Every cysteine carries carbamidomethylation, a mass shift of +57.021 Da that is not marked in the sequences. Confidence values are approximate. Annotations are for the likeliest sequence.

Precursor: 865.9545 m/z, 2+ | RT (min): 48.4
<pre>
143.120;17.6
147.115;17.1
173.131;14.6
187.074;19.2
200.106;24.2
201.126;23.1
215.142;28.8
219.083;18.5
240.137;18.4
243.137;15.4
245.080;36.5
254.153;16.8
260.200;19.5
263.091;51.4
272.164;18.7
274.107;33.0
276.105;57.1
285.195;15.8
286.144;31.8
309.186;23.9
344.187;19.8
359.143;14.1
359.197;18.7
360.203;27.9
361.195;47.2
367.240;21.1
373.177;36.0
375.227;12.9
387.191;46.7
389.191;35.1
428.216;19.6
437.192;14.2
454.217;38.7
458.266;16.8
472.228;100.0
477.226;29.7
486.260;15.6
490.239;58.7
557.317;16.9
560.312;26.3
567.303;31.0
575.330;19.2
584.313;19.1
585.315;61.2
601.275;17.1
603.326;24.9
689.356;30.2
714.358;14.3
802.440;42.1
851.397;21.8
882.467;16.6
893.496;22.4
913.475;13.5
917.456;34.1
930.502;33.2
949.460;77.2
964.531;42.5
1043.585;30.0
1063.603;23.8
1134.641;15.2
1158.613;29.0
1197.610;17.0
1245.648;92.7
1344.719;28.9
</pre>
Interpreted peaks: {"y1 +K": 147.115, "y2 +L": 260.200, "y3 +D": 375.227, "y5 +NA": 560.312, "y6 +E": 689.356, "y7 +L": 802.440, "y8 +Q": 930.502, "y9 +L": 1043.585, "y10 +D": 1158.613, "y11 +S": 1245.648, "y12 +V": 1344.719, "b2 +LS": 201.126, "b4 +GE": 387.191, "b5 +V": 486.260, "y8-NH3": 913.475, "b3-H2O": 240.137, "a2": 173.131, "a4": 359.197, "a5": 458.266, "internal-SGE": 274.107, "internal-GEV": 286.144, "internal-SGEV": 373.177, "internal-LENA": 428.216}
Interpretation: LSGEVSDLQLENADLK
Confidence: 99%
PTMs: none
Monoisotopic mass: 1729.8734 Da
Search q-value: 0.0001
Protein match: Uncharacterized protein (BN424_pa0060, Q84EC4)
Protein's organism: Carnobacterium maltaromaticum
Further peaks fit a co-eluting peptide: YTSSGTAVASFTVAVNR (2+), giving y8 893.496, y9 964.531, y10 1063.603, y11 1134.641

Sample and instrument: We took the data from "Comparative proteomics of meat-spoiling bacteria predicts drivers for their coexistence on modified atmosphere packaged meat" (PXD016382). Sample details: material: bacterial cells; medium: meat simulation medium; time: exponential growth phase. Proteolysis: trypsin. Instrument: Q Exactive HF-X (fragmentation by HCD).